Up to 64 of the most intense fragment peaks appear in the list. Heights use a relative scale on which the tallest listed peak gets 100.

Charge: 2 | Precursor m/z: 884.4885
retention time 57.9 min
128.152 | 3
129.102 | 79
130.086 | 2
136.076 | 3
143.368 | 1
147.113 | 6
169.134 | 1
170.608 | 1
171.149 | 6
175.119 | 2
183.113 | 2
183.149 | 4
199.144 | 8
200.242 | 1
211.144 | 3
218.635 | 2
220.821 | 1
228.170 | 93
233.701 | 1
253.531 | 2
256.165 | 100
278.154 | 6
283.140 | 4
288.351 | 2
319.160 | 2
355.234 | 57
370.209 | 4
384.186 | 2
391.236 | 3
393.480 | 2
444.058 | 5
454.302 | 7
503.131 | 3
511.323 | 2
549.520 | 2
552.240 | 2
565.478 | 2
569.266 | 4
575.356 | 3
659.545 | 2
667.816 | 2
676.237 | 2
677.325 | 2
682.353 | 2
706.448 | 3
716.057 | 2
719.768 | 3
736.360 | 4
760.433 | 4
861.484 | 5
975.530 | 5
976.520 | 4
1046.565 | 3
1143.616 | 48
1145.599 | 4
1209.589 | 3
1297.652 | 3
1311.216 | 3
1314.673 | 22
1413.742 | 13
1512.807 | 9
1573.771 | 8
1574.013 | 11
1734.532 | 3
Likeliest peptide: (cam)-VVVVGNPANTNALALMK (prob. 0.75)
Precursor neutral mass: 1766.962 Da
Labelled peaks:
147.113 → y1
278.154 → y2
391.236 → y3
575.356 → y5
760.433 → y7
861.484 → y8
975.530 → y9
1046.565 → y10
1143.616 → y11
1314.673 → y13
1413.742 → y14
1512.807 → y15
256.165 → b2
355.234 → b3
454.302 → b4
511.323 → b5
130.086 → y1-NH3
1297.652 → y13-NH3
129.102 → a1
228.170 → a2
171.149 → int(VV-CO)
199.144 → int(VV)
283.140 → int(NPA)
370.209 → int(VVGN)
384.186 → int(PANT)
569.266 → int(PANTNA)

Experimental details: Organism: Schistosoma mansoni. Recorded for this sample: material: esophageal fragment; time: adult, 45 days after mouse infection. Protein digestion was performed with trypsin.